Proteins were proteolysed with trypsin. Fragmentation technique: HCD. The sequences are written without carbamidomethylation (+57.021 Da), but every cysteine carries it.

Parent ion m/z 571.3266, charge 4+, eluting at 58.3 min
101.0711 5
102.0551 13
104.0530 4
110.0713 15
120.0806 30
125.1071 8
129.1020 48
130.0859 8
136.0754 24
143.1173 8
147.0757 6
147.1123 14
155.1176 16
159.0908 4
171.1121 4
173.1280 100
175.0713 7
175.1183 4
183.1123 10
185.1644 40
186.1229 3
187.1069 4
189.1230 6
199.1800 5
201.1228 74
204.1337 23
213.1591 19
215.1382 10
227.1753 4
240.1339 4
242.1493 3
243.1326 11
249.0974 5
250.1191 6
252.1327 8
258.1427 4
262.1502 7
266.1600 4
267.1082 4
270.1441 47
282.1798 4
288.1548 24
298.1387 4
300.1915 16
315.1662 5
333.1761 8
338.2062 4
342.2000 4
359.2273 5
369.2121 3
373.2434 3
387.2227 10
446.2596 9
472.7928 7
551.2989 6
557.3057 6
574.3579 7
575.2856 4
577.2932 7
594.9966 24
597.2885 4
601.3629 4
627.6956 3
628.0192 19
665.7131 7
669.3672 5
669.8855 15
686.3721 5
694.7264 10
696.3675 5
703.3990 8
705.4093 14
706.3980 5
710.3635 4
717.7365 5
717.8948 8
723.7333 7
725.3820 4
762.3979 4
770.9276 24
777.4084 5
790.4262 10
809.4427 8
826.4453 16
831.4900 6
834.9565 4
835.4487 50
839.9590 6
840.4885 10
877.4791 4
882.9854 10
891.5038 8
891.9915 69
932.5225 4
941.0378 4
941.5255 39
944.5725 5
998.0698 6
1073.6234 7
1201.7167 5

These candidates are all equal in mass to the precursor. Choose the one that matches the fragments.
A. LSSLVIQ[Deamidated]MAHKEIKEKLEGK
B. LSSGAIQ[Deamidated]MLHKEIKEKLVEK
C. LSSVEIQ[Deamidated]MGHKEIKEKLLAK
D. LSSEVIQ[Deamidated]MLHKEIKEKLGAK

A, i.e. LSSLVIQ[Deamidated]MAHKEIKEKLEGK. The b and y ion matches total 27 for A, 7 for B, 8 for C and 7 for D.

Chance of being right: 98%
Peaks accounted for: 102.0551 (imm E); 104.0530 (imm M); 110.0713 (imm H); 129.1020 (y1-H2O); 130.0859 (y1-NH3); 147.0757 (int(SS-CO)); 147.1123 (y1); 173.1280 (a2); 175.0713 (int(SS)); 183.1123 (b2-H2O); 185.1644 (int(LV-CO)); 186.1229 (y2-H2O); 187.1069 (y2-NH3); 201.1228 (b2); 204.1337 (y2); 213.1591 (int(LV)); 215.1382 (int(IQ[Deamidated]-CO)); 240.1339 (int(KE-H2O)); 243.1326 (int(IQ[Deamidated])); 258.1427 (int(KE)); 266.1600 (int(HK)); 270.1441 (b3-H2O); 282.1798 (int(SLV-H2O)); 288.1548 (b3); 300.1915 (int(SLV)); 315.1662 (y3-H2O); 333.1761 (y3); 342.2000 (int(VIQ[Deamidated])); 387.2227 (int(SSLV)); 446.2596 (y4); 472.7928 (y8++); 557.3057 (y14+++); 574.3579 (y5); 594.9966 (y15+++); 601.3629 (y10++); 628.0192 (y16+++); 665.7131 (y17+++); 669.8855 (y11++); 686.3721 (y6-NH3); 694.7264 (y18+++); 703.3990 (y6); 705.4093 (y12++); 717.8948 (b13-NH3++); 723.7333 (y19+++); 770.9276 (y13++); 826.4453 (y14-H2O++); 831.4900 (y7); 835.4487 (y14++); 882.9854 (y15-H2O++); 891.9915 (y15++); 932.5225 (y16-H2O++); 941.5255 (y16++); 944.5725 (y8); 998.0698 (y17++); 1073.6234 (y9); 1201.7167 (y10)